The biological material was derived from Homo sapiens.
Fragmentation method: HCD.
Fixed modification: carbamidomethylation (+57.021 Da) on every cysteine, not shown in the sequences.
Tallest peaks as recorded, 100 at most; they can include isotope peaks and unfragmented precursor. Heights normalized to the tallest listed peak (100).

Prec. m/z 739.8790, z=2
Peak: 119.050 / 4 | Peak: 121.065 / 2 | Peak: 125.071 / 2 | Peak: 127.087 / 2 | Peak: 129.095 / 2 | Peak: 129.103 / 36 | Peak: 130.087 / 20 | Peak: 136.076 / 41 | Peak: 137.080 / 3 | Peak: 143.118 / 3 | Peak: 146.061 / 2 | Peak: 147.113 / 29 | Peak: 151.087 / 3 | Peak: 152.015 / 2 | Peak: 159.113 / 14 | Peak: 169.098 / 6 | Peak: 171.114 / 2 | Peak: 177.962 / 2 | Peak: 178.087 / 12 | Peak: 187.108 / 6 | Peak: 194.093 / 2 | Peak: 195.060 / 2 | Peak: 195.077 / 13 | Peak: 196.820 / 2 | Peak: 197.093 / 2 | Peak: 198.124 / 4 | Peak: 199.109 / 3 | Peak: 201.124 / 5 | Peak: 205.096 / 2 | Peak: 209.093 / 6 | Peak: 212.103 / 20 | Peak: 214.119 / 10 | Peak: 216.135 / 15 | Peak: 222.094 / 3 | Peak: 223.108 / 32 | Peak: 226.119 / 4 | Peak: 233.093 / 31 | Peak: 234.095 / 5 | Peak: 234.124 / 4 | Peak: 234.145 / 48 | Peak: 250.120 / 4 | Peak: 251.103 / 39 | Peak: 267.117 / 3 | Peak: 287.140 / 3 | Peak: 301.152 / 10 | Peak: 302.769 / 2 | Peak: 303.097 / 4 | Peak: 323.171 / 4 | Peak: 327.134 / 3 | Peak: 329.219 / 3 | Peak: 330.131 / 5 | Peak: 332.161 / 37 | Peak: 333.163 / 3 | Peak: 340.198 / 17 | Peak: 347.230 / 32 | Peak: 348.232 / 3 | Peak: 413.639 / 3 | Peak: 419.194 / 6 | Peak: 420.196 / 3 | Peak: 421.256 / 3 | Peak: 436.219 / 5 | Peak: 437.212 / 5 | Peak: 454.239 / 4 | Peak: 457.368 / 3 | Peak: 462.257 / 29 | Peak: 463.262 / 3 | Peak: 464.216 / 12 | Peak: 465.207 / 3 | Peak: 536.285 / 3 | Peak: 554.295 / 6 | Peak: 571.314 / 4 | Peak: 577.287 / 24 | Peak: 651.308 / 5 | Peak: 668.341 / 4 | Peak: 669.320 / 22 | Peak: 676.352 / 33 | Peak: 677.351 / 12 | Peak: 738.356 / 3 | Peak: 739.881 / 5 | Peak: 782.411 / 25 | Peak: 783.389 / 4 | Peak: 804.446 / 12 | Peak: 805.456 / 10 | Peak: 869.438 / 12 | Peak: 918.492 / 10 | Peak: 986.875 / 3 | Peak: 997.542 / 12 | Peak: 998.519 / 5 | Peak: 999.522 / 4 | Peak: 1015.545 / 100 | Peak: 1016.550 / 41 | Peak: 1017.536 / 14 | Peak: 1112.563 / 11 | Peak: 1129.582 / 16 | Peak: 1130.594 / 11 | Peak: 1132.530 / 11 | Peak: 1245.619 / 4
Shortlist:
#1 YSVNPNKVDDLSK [very high, 99%]
Chemical formula: C64H103N17O23
Calculated monoisotopic mass: 1477.7413 Da
Protein: Gastrokine-1 (GKN1, Q9NS71)
Protein's organism: Homo sapiens
Fragment assignments: y9 (1015.545) | y2 (234.145) | y9 M+1 (1016.550) | imm. Y (136.076) | b2 (251.103) | b3-H2O (332.161) | y1-H2O (129.103) | y6 (676.352) | a2 (223.108) | y3 (347.230) | b2-H2O (233.093) | y1 (147.113) | y4 (462.257) | y5 (577.287) | internal-PNKVDD (669.320) | internal-NP (212.103) | y1-NH3 (130.087) | internal-PNK (340.198) | y10 (1129.582) | y2-H2O (216.135) | internal-SV-CO (159.113) | y6 M+1 (677.351) | b4 (464.216) | y9-H2O (997.542) | y7 (804.446) | y10-NH3 (1112.563) | b10 (1132.530) | y10 M+1 (1130.594) | internal-SVN (301.152) | y7 M+1 (805.456) | internal-VN (214.119) | y8 (918.492) | internal-SV (187.108) | internal-PNKVD (554.295) | internal-SV-H2O (169.098) | y9-NH3 (998.519) | internal-LS (201.124) | precursor++ (739.881) | b2-H2O M+1 (234.095) | internal-VDD (330.131) | a4 (436.219) | internal-NPNK (454.239) | b11 (1245.619) | y9-NH3 M+1 (999.522) | b3-H2O M+1 (333.163) | y4 M+1 (463.262) | y3 M+1 (348.232) | y3-H2O (329.219) | imm. Y M+1 (137.080)